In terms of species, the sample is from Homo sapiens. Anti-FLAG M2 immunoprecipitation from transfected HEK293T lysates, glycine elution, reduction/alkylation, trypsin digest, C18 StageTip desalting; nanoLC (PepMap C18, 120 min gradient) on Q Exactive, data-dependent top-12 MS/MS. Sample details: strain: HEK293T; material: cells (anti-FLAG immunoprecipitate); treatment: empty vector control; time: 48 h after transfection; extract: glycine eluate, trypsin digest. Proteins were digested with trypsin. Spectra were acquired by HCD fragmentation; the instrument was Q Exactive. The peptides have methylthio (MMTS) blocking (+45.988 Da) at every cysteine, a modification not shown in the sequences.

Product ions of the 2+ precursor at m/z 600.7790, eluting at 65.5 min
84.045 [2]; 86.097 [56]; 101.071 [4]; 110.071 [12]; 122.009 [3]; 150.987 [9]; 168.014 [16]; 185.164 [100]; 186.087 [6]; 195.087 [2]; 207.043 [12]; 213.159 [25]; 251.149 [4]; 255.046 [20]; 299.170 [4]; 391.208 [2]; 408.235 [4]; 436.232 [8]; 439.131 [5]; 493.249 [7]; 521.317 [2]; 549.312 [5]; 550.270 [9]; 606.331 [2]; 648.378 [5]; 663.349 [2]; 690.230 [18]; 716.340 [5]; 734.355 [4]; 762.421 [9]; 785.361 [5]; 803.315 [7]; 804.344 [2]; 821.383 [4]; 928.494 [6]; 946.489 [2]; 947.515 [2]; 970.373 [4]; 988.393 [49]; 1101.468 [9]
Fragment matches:
imm. Q-NH3	84.05
imm. L/I	86.10
imm. Q	101.07
imm. H	110.07
y1	168.01
a2	185.16
int. GQ	186.09
int. HG	195.09
b2	213.16
int. LH	251.15
y2	255.05
int. LGQ	299.17
y4	439.13
b6	648.38
y7	690.23
b8	762.42
y8	803.32
b10-H2O	928.49
y10	988.39
y11	1101.47
Call: VLGQLHGGPSSC
Match confidence: secure, 99%
Mods: only the fixed ones
Molecular formula: C49H81N15O16S2
Precursor error: +0.6 ppm
Backbone bonds with an ion: 8 of 11